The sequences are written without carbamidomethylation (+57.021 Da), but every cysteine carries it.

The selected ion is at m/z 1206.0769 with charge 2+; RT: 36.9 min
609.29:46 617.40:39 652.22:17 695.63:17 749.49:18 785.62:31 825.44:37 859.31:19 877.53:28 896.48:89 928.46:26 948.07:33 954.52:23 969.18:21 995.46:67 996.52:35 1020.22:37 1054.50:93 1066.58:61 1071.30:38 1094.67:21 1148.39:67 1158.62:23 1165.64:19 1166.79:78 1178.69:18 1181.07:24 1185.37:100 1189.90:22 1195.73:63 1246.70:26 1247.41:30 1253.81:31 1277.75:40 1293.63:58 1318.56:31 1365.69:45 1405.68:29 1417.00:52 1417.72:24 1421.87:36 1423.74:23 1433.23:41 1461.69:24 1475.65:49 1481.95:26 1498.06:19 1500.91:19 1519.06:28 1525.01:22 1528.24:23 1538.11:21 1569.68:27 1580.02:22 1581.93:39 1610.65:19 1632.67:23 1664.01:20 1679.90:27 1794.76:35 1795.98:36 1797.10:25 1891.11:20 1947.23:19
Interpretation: M[+15.9949]DQIIMEIQQGLVDGDAEYVK
Probability: 98%
Molecular formula: C103H167N25O37S2; Theoretical neutral mass: 2410.1396 Da; Matched intensity: 24%; Backbone bonds with an ion: 10 of 20; Residues the ladder does not order: M1-I4, G11-L12, D14-D16, A17-K21
Matched peaks: 609.29 (y5) | 896.48 (y8) | 995.46 (y9) | 1165.64 (y11) | 1293.63 (y12) | 1421.87 (y13) | 1664.01 (y15) | 1794.76 (y16) | 954.52 (y17^2) | 617.40 (b5) | 877.53 (b7) | 1246.70 (b10) | 859.31 (b7-H2O) | 996.52 (y9 iso1)

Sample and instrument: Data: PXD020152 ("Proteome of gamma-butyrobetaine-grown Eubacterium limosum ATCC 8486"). Species sampled: Eubacterium limosum. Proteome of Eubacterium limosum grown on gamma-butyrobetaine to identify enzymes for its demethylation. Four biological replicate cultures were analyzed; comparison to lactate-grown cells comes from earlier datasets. Experimental condition: strain: ATCC 8486; genome: CP019962.1; material: cells; treatment: gamma-butyrobetaine as growth substrate; dose: 50 mM; medium: defined anaerobic low salt medium. Cleaved with trypsin. Note that the instrument was Orbitrap Fusion. Fragment tolerance: 0.5 m/z.